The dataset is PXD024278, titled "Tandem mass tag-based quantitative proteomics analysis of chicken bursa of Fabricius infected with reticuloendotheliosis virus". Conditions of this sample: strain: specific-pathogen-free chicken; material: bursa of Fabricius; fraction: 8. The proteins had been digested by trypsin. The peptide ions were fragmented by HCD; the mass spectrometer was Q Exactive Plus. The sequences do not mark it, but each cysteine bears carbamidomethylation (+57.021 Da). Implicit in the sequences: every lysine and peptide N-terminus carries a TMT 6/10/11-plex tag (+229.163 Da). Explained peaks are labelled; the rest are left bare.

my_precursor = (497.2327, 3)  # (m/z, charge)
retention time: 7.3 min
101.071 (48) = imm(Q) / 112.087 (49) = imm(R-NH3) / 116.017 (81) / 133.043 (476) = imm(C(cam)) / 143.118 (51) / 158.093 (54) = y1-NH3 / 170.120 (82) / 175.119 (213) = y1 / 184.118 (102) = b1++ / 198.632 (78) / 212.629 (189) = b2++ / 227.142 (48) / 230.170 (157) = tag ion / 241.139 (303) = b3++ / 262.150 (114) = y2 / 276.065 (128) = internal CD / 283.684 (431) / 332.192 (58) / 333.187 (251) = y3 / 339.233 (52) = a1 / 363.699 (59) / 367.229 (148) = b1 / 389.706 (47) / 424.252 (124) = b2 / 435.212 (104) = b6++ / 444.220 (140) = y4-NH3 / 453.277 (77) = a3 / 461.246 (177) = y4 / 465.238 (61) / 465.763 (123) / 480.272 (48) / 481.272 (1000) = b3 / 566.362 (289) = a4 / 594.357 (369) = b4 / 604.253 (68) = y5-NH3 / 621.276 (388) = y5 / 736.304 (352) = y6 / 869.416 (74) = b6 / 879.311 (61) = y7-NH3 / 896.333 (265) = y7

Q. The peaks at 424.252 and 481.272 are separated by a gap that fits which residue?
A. The difference is 57.020, which corresponds to glycine (G), residue mass 57.021.

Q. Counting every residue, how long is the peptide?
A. It contains 11 residues.

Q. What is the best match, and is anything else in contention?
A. HGGICDCQASR [very strong, 99%]

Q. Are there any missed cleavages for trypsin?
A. Missed cleavages: none.

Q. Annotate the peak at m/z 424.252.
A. m/z 424.252: b2, the first 2 residues (HG), charge 1+.